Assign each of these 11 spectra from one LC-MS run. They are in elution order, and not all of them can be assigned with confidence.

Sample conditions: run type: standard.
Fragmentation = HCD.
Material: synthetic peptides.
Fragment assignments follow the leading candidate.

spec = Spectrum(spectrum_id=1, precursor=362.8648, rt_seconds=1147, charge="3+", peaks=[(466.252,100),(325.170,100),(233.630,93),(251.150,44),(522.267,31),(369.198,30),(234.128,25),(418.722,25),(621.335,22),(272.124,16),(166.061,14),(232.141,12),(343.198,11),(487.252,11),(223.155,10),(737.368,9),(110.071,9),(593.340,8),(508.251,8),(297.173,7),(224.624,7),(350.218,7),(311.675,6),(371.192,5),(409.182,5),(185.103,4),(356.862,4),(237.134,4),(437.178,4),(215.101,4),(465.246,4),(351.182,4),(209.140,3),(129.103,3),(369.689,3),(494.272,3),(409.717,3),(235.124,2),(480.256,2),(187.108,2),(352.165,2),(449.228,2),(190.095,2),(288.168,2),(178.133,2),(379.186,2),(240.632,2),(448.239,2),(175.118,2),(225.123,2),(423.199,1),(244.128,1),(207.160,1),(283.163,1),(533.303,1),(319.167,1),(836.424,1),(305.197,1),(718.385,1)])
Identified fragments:
175.118  y(1)+
232.141  y(2)+
369.198  y(3)+
185.103  y(3)++
466.252  y(4)+
233.630  y(4)++
283.163  y(5)++
311.675  y(6)++
737.368  y(7)+
418.722  y(8)++
487.252  y(9)++
325.170  y(9)+++
251.150  b(2)+
350.218  b(3)+
465.246  b(4)+
522.267  b(5)+
621.335  b(6)+
718.385  b(7)+
448.239  y(4)-H2O+
449.228  y(4)-NH3+
409.717  y(8)-H2O++
223.155  a(2)+
494.272  a(5)+
593.340  a(6)+
356.862  precursor-H2O+++
187.108  int(VD-CO)
209.140  int(HV-CO)
215.101  int(VD)
237.134  int(HV)
272.124  int(VDG)
371.192  int(VDGV)
409.182  int(HVDG)
110.071  H immonium
Ranked matches:
1. LHVDGVPHGR (prob. 99%)
Precursor mass error: -0.4 ppm | Share of listed intensity explained: 84% | Backbone bonds with an ion: 9 of 9

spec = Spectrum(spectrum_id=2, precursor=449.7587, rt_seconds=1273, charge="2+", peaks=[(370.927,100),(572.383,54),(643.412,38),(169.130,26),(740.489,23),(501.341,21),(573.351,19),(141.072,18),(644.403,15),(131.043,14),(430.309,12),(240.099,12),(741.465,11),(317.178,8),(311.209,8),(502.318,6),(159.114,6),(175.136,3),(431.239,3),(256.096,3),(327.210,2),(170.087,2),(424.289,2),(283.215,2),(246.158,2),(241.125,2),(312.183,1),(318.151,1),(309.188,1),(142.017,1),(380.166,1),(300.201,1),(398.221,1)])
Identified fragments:
246.158  y(2)+
Ranked matches:
1. SAPAAAIAAR (prob. 60%)

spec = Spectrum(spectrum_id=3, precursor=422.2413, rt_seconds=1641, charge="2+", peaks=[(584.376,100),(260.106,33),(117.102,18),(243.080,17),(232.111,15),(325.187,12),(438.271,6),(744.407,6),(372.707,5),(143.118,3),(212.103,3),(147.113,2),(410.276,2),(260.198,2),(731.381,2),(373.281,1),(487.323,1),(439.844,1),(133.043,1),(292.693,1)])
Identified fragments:
147.113  y(1)+
260.198  y(2)+
373.281  y(3)+
487.323  y(4)+
584.376  y(5)+
292.693  y(5)++
744.407  y(6)+
372.707  y(6)++
260.106  b(2)+
232.111  a(2)+
212.103  int(PN)
325.187  int(PNI)
438.271  int(PNII)
133.043  C(cam) immonium
Ranked matches:
1. VC[Carbamidomethyl]PNIIK (prob. 99%)
Precursor mass error: -0.4 ppm | Share of listed intensity explained: 81% | Backbone bonds with an ion: 6 of 6

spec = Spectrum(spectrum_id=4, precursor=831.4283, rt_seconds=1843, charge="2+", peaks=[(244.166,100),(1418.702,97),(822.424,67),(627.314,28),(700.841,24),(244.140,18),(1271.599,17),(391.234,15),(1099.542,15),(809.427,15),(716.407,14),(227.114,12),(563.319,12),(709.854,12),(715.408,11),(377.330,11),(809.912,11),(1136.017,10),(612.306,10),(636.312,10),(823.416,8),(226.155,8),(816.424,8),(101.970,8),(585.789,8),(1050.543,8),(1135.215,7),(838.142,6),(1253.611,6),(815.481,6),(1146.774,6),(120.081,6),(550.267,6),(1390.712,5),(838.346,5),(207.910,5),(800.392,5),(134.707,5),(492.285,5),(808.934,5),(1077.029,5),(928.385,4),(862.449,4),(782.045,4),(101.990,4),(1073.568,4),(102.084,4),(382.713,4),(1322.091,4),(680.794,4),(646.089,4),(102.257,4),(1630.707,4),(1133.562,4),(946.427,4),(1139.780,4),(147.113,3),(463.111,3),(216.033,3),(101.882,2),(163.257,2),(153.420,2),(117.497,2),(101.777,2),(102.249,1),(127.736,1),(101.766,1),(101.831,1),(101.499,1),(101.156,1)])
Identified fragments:
147.113  y(1)+
244.166  y(2)+
391.234  y(3)+
492.285  y(4)+
563.319  y(5)+
1050.543  y(10)+
244.140  b(2)+
612.306  b(6)+
800.392  b(8)+
1099.542  b(11)+
550.267  b(11)++
585.789  b(12)++
1271.599  b(13)+
636.312  b(13)++
1418.702  b(14)+
709.854  b(14)++
226.155  y(2)-H2O+
227.114  b(2)-NH3+
1253.611  b(13)-H2O+
627.314  b(13)-H2O++
700.841  b(14)-H2O++
822.424  precursor-H2O++
120.081  F immonium
Ranked matches:
1. SRPAAESTGLEATFPK (prob. 99%)
Precursor mass error: -0.0 ppm | Share of listed intensity explained: 68% | Backbone bonds with an ion: 8 of 15

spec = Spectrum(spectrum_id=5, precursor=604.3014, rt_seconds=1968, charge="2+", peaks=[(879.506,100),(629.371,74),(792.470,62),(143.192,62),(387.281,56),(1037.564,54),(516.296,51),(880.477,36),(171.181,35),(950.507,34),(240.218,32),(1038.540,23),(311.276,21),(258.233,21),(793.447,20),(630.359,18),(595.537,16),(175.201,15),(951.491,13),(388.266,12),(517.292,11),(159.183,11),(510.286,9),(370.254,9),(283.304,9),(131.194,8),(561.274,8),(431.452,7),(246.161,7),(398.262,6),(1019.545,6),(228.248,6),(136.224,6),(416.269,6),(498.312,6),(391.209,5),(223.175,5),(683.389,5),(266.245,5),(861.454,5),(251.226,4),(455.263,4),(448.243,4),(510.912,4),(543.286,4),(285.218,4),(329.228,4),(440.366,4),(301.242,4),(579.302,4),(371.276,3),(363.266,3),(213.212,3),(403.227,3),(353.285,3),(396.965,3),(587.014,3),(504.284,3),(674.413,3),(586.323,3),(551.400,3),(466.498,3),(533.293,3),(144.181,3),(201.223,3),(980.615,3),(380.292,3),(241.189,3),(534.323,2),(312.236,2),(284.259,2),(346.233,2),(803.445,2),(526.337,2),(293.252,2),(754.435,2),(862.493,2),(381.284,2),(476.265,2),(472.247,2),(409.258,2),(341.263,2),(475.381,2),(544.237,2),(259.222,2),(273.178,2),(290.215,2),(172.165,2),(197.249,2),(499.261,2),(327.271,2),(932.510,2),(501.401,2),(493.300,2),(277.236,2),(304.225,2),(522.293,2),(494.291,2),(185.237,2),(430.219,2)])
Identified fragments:
561.274  b(6)-H2O+
Ranked matches:
1. GLSASYLEPDR (prob. 60%)

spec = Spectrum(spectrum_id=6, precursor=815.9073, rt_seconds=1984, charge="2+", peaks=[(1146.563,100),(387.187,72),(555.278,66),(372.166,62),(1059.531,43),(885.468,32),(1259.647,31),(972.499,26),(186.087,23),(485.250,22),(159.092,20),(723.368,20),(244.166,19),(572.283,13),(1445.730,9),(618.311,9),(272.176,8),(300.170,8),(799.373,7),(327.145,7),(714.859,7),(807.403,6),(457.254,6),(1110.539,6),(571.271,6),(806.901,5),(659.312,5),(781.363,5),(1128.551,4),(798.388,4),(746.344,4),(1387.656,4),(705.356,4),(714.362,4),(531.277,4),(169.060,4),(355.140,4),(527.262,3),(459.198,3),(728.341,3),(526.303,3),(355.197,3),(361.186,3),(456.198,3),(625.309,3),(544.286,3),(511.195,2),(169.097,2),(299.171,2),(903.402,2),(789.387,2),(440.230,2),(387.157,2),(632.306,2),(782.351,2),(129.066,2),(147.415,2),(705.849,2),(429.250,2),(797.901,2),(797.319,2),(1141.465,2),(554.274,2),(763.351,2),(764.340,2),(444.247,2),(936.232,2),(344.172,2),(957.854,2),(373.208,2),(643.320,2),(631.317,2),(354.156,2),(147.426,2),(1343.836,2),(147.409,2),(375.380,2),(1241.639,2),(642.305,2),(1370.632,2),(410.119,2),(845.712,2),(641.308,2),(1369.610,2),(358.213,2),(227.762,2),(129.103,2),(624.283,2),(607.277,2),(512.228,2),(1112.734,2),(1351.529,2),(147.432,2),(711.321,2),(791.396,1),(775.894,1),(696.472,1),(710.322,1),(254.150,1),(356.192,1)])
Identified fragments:
244.166  y(2)+
373.208  y(3)+
444.247  y(4)+
531.277  y(5)+
618.311  y(6)+
885.468  y(9)+
972.499  y(10)+
1059.531  y(11)+
1146.563  y(12)+
1259.647  y(13)+
1445.730  y(14)+
723.368  y(14)++
186.087  b(2)+
372.166  b(3)+
485.250  b(4)+
572.283  b(5)+
659.312  b(6)+
746.344  b(7)+
1387.656  b(14)+
129.103  y(1)-H2O+
355.197  y(3)-H2O+
1128.551  y(12)-H2O+
1241.639  y(13)-H2O+
714.362  y(14)-H2O++
714.859  y(14)-NH3++
169.060  b(2)-NH3+
354.156  b(3)-H2O+
355.140  b(3)-NH3+
554.274  b(5)-H2O+
641.308  b(6)-H2O+
728.341  b(7)-H2O+
799.373  b(8)-H2O+
1370.632  b(14)-NH3+
344.172  a(3)+
457.254  a(4)+
544.286  a(5)+
631.317  a(6)+
806.901  precursor-H2O++
169.097  int(AP)
272.176  int(WL-CO)
300.170  int(WL)
571.271  int(PVSSAE)
159.092  W immonium
807.403  precursor-H2O++ isotope
Ranked matches:
1. GQWLSSSAPVSSAEPK (prob. 99%)
Precursor mass error: +0.1 ppm | Share of listed intensity explained: 68% | Backbone bonds with an ion: 11 of 15

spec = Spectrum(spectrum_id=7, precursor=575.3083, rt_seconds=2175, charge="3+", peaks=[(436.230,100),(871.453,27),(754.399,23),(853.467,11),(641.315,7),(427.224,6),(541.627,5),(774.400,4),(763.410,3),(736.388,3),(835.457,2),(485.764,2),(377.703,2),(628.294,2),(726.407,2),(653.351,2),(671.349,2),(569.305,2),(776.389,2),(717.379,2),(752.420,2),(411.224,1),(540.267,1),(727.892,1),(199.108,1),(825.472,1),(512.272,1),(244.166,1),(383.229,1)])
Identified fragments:
244.166  y(2)+
717.379  y(6)+
774.400  y(7)+
871.453  y(8)+
436.230  y(8)++
485.764  y(9)++
671.349  y(12)++
727.892  y(13)++
763.410  y(14)++
541.627  y(15)+++
199.108  b(2)+
383.229  b(4)+
512.272  b(5)+
641.315  b(6)+
754.399  b(7)+
853.467  b(8)+
427.224  y(8)-H2O++
736.388  b(7)-H2O+
835.457  b(8)-H2O+
726.407  a(7)+
825.472  a(8)+
569.305  precursor-H2O+++
411.224  int(PALE)
540.267  int(PALEE)
628.294  int(PGSEEK)
653.351  int(PALEEL)
Ranked matches:
1. TPALEELVPGSEEKPK (prob. 99%)
Precursor mass error: -0.5 ppm | Share of listed intensity explained: 98% | Backbone bonds with an ion: 11 of 15

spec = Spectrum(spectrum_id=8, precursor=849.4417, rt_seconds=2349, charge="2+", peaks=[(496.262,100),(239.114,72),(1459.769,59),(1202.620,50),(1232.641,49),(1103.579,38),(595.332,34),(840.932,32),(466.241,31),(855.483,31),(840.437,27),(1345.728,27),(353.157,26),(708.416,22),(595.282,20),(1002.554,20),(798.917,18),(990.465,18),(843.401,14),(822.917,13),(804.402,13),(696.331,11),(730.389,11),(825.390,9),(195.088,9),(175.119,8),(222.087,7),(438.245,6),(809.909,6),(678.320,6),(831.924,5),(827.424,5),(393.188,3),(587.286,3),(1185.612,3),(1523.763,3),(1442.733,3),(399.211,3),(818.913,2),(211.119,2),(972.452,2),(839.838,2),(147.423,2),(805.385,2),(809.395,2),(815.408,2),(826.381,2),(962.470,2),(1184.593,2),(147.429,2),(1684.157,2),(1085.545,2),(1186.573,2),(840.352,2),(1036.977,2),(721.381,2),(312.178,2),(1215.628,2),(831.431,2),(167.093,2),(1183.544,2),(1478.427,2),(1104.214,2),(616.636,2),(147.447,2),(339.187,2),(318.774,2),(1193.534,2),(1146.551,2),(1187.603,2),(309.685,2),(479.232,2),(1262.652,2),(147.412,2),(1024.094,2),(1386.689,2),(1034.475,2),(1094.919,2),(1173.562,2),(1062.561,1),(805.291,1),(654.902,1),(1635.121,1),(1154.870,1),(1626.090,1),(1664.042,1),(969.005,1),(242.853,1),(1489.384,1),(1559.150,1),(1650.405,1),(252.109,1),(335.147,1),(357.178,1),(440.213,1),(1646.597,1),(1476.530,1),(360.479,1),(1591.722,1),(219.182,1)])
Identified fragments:
175.119  y(1)+
312.178  y(2)+
399.211  y(3)+
496.262  y(4)+
595.332  y(5)+
708.416  y(6)+
855.483  y(7)+
1002.554  y(8)+
1232.641  y(10)+
1345.728  y(11)+
1459.769  y(12)+
730.389  y(12)++
798.917  y(13)++
239.114  b(2)+
353.157  b(3)+
466.241  b(4)+
595.282  b(5)+
696.331  b(6)+
843.401  b(7)+
990.465  b(8)+
1202.620  b(10)+
1523.763  b(13)+
479.232  y(4)-NH3+
1442.733  y(12)-NH3+
721.381  y(12)-H2O++
335.147  b(3)-H2O+
678.320  b(6)-H2O+
825.390  b(7)-H2O+
826.381  b(7)-NH3+
972.452  b(8)-H2O+
1085.545  b(9)-H2O+
211.119  a(2)+
438.245  a(4)+
815.408  a(7)+
962.470  a(8)+
840.437  precursor-H2O++
840.932  precursor-NH3++
252.109  int(HN)
357.178  int(NIE)
Ranked matches:
1. THNIETFFIVPSHR (prob. 99%)
Precursor mass error: +0.2 ppm | Share of listed intensity explained: 80% | Backbone bonds with an ion: 13 of 13

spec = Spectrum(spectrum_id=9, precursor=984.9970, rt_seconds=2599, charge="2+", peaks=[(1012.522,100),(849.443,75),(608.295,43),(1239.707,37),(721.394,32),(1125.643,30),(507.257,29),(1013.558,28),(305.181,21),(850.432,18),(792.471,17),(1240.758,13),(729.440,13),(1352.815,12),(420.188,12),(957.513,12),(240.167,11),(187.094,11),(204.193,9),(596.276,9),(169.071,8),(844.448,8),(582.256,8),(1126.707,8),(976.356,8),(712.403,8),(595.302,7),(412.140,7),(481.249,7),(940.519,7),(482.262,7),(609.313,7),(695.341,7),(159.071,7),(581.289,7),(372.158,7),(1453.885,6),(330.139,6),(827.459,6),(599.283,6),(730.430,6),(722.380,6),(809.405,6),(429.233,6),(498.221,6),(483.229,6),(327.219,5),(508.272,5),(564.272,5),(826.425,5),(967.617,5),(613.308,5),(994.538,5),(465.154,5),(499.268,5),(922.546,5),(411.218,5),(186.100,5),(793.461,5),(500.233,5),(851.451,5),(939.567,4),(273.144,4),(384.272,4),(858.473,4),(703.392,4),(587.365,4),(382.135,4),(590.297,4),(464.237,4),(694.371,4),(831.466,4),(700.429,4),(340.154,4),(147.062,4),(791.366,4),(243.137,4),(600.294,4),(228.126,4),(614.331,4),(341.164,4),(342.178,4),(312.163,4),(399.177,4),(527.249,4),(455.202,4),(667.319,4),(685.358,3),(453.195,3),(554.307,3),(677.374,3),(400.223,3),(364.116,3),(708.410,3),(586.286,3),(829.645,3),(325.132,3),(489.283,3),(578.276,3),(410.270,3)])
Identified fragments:
305.181  y(3)+
608.295  y(6)+
849.443  y(9)+
957.513  b(10)+
498.221  b(6)-H2O+
599.283  b(7)-H2O+
Ranked matches:
1. VSANGSTLNIYGALTSDTGK (prob. 60%)

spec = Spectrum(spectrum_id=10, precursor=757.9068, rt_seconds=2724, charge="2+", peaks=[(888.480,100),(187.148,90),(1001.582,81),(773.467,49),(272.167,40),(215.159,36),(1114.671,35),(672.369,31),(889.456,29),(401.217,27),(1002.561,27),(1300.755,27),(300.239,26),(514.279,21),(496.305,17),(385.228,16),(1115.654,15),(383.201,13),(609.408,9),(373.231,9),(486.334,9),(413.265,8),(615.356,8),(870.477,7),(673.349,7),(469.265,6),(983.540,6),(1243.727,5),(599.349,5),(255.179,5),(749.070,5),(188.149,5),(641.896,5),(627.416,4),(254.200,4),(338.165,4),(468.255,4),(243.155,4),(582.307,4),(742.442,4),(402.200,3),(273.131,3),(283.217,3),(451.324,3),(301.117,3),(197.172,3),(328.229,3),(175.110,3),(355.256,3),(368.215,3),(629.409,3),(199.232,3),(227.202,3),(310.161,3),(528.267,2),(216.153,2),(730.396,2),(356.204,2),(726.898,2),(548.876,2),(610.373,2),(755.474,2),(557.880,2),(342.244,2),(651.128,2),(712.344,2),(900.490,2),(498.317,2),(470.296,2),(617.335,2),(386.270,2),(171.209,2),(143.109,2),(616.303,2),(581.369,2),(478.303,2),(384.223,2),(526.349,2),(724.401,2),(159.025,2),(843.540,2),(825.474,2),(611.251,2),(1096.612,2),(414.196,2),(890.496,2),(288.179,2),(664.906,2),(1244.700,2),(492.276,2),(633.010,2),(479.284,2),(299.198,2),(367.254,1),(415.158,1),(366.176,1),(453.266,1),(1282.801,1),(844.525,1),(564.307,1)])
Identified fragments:
272.167  y(2)+
615.356  y(5)+
672.369  y(6)+
514.279  b(5)+
1096.612  y(10)-H2O+
724.401  b(7)-H2O+
Ranked matches:
1. TLGELLDTGTELPR (prob. 85%)
Precursor mass error: +0.2 ppm | Share of listed intensity explained: 11% | Backbone bonds with an ion: 4 of 13

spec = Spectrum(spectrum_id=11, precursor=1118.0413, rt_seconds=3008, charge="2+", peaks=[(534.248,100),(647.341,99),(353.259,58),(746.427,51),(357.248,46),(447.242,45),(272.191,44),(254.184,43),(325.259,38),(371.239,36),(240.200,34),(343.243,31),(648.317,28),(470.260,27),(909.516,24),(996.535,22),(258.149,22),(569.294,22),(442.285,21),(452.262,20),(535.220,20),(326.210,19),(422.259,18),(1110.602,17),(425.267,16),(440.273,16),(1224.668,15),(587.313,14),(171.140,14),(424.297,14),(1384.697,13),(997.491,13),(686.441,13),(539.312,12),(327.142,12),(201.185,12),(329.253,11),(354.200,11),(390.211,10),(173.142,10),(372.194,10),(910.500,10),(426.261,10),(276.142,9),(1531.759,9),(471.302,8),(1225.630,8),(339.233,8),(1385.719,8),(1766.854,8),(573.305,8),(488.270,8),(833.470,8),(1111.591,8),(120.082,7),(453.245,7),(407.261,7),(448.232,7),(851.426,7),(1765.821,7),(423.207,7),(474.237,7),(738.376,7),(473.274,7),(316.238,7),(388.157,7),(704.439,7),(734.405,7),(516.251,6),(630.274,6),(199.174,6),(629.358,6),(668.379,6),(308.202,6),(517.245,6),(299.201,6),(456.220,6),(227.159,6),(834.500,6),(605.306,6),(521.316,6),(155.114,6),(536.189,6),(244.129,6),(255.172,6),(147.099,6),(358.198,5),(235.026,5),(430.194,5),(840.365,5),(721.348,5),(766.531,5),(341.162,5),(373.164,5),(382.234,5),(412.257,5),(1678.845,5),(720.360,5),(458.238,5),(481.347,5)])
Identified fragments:
534.248  y(5)+
647.341  y(6)+
258.149  y(2)-H2O+
372.194  y(3)-H2O+
430.194  y(4)-NH3+
516.251  y(5)-H2O+
539.312  b(6)-H2O+
833.470  b(8)-H2O+
120.082  F immonium
Ranked matches:
1. IGTVVSFFC[Carbamidomethyl]NNSYVLSGNEK (prob. 60%)